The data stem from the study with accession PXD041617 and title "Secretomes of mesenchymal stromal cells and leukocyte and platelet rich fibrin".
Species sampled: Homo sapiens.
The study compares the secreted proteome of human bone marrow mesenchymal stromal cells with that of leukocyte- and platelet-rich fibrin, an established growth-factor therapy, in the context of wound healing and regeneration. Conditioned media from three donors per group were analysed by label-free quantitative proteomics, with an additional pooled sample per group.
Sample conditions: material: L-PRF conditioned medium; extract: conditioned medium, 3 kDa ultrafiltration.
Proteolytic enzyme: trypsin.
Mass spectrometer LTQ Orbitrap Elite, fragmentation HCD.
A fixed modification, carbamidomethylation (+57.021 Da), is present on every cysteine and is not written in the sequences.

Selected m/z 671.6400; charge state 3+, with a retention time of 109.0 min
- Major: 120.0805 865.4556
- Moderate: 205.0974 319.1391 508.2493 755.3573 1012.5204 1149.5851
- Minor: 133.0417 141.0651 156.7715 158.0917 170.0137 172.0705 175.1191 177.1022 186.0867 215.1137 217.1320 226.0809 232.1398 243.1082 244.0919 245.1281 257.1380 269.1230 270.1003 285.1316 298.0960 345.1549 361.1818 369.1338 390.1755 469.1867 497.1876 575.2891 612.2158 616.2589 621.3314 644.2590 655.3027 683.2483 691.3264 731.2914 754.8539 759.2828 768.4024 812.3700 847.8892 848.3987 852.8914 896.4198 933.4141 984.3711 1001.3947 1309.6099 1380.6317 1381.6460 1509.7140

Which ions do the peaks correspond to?
175.1191 is y1 +R, 232.1398 is y2 +G, 361.1818 is y3 +E, 508.2493 is y4 +F, 621.3314 is y5 +I, 768.4024 is y6 +F, 865.4556 is y7 +P, 1012.5204 is y8 +F, 1149.5851 is y9 +H, 575.2891 is y9^2, 1309.6099 is y10 +C, 655.3027 is y10^2, 1380.6317 is y11 +A, 754.8539 is y13^2 +GA, 812.3700 is y14^2 +D, 847.8892 is y15^2 +A, 933.4141 is y17^2 +GN, 205.0974 is b2 +FG, 319.1391 is b3 +N, 390.1755 is b4 +A, 1001.3947 is b10, 158.0917 is y1-17, 215.1137 is y2-17, 984.3711 is b10-17, 177.1022 is a2, 172.0705 is internal-GN, 186.0867 is internal-NA, 217.1320 is internal-FP-28, 243.1082 is internal-GNA, 244.0919 is internal-ADG, 245.1281 is internal-FP, 257.1380 is internal-HF-28, 270.1003 is internal-CH-28, 285.1316 is internal-HF, 298.0960 is internal-CH, 369.1338 is internal-ACH, 120.0805 is imm F, 133.0417 is imm C(cam), 755.3573 is y13^2+i, 1381.6460 is y11+i

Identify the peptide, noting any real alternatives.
{"FGNADGAACHFPFIFEGR": "99%"}

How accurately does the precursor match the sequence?
The m/z calculates to 671.6406, so the error is -0.9 ppm.